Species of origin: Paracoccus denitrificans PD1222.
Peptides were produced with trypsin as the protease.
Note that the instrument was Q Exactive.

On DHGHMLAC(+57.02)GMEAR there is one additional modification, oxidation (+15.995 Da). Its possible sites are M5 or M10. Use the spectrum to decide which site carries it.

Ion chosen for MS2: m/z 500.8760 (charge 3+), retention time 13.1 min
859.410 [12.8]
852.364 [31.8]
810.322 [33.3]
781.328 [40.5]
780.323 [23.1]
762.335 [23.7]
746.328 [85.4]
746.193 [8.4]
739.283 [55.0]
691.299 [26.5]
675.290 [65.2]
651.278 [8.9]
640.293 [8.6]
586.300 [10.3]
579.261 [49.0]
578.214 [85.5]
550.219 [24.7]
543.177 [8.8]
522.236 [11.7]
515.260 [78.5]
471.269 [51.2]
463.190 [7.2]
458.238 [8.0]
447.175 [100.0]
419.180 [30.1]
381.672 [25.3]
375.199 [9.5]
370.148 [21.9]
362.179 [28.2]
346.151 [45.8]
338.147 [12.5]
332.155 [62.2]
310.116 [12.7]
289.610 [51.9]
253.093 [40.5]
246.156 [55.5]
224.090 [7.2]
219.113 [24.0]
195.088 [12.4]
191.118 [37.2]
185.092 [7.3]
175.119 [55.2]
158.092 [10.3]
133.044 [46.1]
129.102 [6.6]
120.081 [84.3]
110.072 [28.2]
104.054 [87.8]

Looking at b5^2 at 289.610, b5 at 578.214 and y6 at 739.283, the match is with M10, not with M5. Modification site M10, peptide DHGHMLAC(+57.02)GM(+15.99)EAR.

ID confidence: 0.99
Assigned peaks: y1 = 175.119 | y2 = 246.156 | y3 = 375.199 | y4 = 522.236 | y5 = 579.261 | y6 = 739.283 | y6^2 = 370.148 | y7 = 810.322 | b2 = 253.093 | b3 = 310.116 | b4 = 447.175 | b4^2 = 224.090 | b5 = 578.214 | b5^2 = 289.610 | b6 = 691.299 | b6^2 = 346.151 | b7 = 762.335 | b7^2 = 381.672 | y1-NH3 = 158.092 | y4-CH4SO = 458.238 | y5-CH4SO = 515.260 | y6-CH4SO = 675.290 | y6-CH4SO^2 = 338.147 | y7-CH4SO = 746.328 | y8-CH4SO = 859.410 | a4 = 419.180 | a5 = 550.219 | int(HG) = 195.088 | int(HGHM) = 463.190 | Imm-M = 104.054 | Imm-H = 110.072 | Imm-C(cam) = 133.044